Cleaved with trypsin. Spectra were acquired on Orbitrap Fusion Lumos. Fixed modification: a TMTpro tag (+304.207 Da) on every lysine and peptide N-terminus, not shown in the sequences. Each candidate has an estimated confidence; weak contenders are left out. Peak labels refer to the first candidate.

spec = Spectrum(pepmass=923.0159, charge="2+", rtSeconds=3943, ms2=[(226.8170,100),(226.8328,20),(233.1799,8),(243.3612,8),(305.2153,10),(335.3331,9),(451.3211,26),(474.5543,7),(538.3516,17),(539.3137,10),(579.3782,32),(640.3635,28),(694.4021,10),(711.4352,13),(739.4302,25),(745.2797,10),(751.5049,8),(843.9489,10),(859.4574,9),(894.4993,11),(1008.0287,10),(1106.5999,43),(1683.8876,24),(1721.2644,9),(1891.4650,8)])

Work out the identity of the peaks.
305.2153 tag ion
451.3211 y1
539.3137 b2
579.3782 y3
640.3635 b3
694.4021 y4
711.4352 a4
739.4302 b4
1106.5999 y8

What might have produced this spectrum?
SFTVPDTVDGAK 99%